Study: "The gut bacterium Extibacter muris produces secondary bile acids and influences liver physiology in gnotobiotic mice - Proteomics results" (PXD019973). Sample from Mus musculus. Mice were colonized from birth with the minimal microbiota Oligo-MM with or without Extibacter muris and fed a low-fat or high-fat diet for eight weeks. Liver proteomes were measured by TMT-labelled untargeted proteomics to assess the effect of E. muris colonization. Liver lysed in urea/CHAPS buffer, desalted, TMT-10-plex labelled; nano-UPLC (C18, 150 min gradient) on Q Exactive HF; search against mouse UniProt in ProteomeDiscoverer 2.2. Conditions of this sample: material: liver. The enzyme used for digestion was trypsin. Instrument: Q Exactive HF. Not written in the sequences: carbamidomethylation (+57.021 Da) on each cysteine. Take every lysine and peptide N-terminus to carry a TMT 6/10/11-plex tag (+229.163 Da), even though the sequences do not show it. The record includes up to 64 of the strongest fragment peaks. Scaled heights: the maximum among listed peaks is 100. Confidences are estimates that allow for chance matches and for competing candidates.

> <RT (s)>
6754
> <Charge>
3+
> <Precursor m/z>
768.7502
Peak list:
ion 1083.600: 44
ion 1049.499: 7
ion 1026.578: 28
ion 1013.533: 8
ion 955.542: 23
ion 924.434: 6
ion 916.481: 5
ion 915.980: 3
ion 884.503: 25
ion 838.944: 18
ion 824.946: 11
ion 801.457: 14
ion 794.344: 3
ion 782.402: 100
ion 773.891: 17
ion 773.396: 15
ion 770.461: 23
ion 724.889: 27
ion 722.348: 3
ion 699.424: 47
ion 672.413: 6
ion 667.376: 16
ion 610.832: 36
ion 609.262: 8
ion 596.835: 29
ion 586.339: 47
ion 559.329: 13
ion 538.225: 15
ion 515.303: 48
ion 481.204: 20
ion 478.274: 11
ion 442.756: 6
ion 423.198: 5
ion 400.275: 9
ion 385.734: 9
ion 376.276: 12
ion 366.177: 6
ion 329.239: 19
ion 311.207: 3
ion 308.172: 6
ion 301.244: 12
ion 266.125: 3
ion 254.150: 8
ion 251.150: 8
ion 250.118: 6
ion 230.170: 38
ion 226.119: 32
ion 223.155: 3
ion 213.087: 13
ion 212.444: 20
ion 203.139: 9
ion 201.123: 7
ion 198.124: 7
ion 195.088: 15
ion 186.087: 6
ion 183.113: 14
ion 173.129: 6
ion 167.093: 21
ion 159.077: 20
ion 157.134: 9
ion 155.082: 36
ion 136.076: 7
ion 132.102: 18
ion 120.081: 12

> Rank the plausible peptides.
VADALANAAGHLDDLPGALSAL
Probability correct: 99%
Not ruled out: none

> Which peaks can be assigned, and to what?
b14++	782.402
b3	515.303
b5	699.424
b4	586.339
b10	1083.600
tag ion	230.170
int PG	155.082
b11++	610.832
int PGA	226.119
b9	1026.578
b13++	724.889
b7	884.503
b6	770.461
b8	955.542
int GH-CO	167.093
int SA	159.077
int HLDD	481.204
b1	329.239
b15++	838.944
y1	132.102
b14-NH3++	773.891
b12++	667.376
b14-H2O++	773.396
int GH	195.088
int LS-H2O	183.113
a1	301.244
y2	203.139
b2	400.275
int HL	251.150
int LS	201.123
int GHL	308.172
int LS-CO	173.129
int AN	186.087
int HLD	366.177
int GHLD	423.198
b17++ isotope	916.481
int AGH	266.125
b17++	915.980
int HL-CO	223.155

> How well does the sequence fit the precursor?
The calculated m/z is 768.7514, so the error is -1.6 ppm.

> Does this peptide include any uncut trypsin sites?
Count: 0.

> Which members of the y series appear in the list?
y1 and y2.